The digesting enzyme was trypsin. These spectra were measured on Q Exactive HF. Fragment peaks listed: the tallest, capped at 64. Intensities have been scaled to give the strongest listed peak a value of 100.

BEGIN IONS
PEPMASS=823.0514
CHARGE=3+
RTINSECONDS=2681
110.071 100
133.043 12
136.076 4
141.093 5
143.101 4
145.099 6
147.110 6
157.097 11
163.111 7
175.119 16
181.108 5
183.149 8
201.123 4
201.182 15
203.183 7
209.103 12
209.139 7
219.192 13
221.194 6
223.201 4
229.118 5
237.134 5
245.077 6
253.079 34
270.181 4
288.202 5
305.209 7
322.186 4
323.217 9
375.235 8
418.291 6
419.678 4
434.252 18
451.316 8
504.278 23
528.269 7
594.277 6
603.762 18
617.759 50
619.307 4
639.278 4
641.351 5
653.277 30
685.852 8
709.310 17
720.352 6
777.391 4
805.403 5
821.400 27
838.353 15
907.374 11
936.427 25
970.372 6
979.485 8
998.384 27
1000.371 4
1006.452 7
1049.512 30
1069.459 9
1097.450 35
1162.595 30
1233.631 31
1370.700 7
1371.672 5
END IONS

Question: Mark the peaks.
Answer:
110.071	imm(H)
133.043	imm(C(cam))
175.119	y1
181.108	internal HA-CO
201.123	internal LS
209.103	internal HA
209.139	internal VH-CO
229.118	internal LD
237.134	internal VH
245.077	internal DE
322.186	internal HAL
375.235	y3
434.252	b1
504.278	y4
617.759	b7++
619.307	y5
653.277	b8++
685.852	y12++
709.310	b3
720.352	y6
821.400	y7
838.353	b4
936.427	y8
998.384	b5
1049.512	y9
1069.459	a6
1097.450	b6
1162.595	y10
1233.631	y11
1370.700	y12

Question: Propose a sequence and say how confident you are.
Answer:
#1 (itraq8)-EC(cam)DEC(cam)VHALLDTTDELSR - 0.99